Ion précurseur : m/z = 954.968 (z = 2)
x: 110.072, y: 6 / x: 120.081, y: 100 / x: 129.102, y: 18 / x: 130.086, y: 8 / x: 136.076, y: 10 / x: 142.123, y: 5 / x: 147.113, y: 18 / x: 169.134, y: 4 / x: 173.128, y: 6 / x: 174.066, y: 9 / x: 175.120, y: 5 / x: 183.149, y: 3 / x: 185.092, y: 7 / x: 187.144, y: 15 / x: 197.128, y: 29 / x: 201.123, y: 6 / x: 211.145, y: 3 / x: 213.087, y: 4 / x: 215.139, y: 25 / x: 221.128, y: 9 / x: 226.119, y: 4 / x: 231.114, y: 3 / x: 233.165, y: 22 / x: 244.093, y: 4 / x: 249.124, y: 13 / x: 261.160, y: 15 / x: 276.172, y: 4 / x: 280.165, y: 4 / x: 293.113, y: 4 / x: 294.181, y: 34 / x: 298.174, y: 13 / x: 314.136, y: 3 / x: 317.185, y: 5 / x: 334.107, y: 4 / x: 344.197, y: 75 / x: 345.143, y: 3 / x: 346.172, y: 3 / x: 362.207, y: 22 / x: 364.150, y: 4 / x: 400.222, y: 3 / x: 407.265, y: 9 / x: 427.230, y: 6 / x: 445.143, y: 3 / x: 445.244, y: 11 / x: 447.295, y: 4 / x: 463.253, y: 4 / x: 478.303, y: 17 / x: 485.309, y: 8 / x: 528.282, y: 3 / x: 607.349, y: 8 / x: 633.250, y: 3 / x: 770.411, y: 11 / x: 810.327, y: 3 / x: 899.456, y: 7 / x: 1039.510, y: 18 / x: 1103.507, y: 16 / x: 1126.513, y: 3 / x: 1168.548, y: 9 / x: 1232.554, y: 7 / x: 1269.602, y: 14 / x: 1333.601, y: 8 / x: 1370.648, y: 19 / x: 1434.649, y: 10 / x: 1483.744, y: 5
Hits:
#1 LTFLTTEGM[Oxidation]EYEAIFK, 99%
PTMs: oxidation on M9; Chemical formula: C88H133N17O28S; Matched intensity: 80%; Cleavages seen: 13 of 15; Precursor neutral mass: 1907.921 Da
Matched peaks: 120.081 = imm(F) | 344.197 = b3-H2O | 294.181 = y2 | 197.128 = b2-H2O | 215.139 = b2 | 362.207 = b3 | 233.165 = int(FL-CO) | 1370.648 = y12-CH4SO | 147.113 = y1 | 129.102 = y1-H2O | 1039.510 = y9-CH4SO | 478.303 = y4 | 1103.507 = y9 | 187.144 = a2 | 261.160 = int(FL) | 1269.602 = y11-CH4SO | 249.124 = int(TF) | 770.411 = y6 | 136.076 = imm(Y) | 1434.649 = y12 | 1168.548 = y10-CH4SO | 221.128 = int(TF-CO) | 407.265 = y3 | 1333.601 = y11 | 130.086 = y1-NH3 | 607.349 = y5 | 1232.554 = y10 | 899.456 = y7 | 276.172 = y2-H2O | 364.150 = int(YEA) | 463.253 = int(TFLT) | 334.107 = int(EGM[Oxidation]) | 293.113 = int(EY) | 231.114 = int(TF-H2O)

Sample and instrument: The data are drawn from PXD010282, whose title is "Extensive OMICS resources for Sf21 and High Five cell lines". The study covers Spodoptera frugiperda and Trichoplusia ni. The sample: strain: Sf21; material: cells; extract: tryptic peptides, high pH reversed-phase prefractionated; method: MaxQuant Andromeda peak list, HCD FTMS. Proteins were cut into peptides with trypsin. Note that fragments of known charge are reported as if singly charged.